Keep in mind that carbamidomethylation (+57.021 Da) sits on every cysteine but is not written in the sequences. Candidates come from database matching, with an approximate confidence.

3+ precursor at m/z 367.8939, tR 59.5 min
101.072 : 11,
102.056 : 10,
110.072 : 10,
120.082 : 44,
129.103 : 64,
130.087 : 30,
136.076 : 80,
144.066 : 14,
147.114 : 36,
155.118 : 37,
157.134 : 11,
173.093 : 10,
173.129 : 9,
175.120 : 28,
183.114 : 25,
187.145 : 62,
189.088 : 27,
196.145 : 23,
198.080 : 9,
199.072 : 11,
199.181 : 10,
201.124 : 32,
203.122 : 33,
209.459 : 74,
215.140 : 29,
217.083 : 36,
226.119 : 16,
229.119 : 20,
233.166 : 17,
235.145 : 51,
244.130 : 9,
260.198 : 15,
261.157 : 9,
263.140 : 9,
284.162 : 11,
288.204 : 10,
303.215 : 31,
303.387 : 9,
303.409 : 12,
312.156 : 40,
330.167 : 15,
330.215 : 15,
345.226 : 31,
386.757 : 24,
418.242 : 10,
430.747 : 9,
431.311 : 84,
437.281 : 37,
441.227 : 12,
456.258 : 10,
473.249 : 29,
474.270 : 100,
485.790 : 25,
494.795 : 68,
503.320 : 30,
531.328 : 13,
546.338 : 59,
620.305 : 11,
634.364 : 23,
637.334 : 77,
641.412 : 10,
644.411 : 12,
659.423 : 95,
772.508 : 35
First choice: LDTLLDKRK, very high, 99%
Mods: none; Monoisotopic mass: 1100.6554 Da; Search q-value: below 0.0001; Taxon: Drosophila melanogaster
Explained peaks: 129.103: y1-H2O, 130.087: y1-NH3, 147.114: y1, 201.124: a2, 229.119: b2, 303.215: y2, 312.156: b3-H2O, 330.167: b3, 330.215: y5++, 386.757: y6++, 431.311: y3, 437.281: y7++, 485.790: y8-H2O++, 494.795: y8++, 546.338: y4, 641.412: y5-H2O, 659.423: y5, 772.508: y6

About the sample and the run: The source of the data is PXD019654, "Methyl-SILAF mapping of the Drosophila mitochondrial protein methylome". Organism(s): Drosophila melanogaster. The digesting enzyme was trypsin. Fragmented by HCD.